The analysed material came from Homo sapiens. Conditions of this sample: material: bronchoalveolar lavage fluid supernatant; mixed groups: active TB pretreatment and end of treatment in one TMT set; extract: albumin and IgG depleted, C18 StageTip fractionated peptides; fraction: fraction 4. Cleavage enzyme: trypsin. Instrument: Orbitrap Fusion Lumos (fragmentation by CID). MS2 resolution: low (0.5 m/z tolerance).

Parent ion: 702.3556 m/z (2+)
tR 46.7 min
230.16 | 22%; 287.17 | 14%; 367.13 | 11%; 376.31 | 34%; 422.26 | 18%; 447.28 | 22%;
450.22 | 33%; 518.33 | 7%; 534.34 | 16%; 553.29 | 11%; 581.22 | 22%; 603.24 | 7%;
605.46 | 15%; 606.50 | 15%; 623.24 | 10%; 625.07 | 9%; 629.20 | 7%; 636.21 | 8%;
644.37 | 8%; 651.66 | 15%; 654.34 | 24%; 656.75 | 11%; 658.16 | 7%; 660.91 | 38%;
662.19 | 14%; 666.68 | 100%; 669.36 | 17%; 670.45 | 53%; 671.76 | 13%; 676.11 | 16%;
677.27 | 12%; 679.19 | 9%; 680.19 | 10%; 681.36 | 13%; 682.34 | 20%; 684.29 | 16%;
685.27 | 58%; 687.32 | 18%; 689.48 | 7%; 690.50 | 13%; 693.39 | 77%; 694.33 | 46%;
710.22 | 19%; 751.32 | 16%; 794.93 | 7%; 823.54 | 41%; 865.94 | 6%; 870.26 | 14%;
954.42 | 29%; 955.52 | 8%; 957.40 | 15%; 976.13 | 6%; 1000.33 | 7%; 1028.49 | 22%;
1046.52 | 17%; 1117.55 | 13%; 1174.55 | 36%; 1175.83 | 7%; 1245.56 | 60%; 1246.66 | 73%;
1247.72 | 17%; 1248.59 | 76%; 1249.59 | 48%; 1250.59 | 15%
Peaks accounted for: 376.31 = y1, 447.28 = y2, 534.34 = y3, 694.33 = y4, 823.54 = y5, 954.42 = y6, 1117.55 = y7, 287.17 = b1, 450.22 = b2, 581.22 = b3, 710.22 = b4, 870.26 = b5, 957.40 = b6, 1028.49 = b7, 422.26 = a2, 553.29 = a3, 682.34 = a4, 1000.33 = a7, 693.39 = parent-H2O++, 955.52 = y6 isotope
Proposed peptides:
1. [TMT6plex]-GYMEC[Carbamidomethyl]SAK[TMT6plex] (prob. 0.99)
Mods: a TMT 6/10/11-plex tag on the N-terminus, carbamidomethylation on C5 and a TMT 6/10/11-plex tag on K8 | Chemical formula: C54[13C]8H100N12[15N]2O18S2 | Theoretical neutral mass: 1402.6991 Da | Precursor error: -1.7 ppm | Bond coverage: 7 of 7 | Protein's organism: Homo sapiens | Measured neutral mass: 1402.697 Da | Termini: one end was not made by the enzyme | Stretches of unproven order: none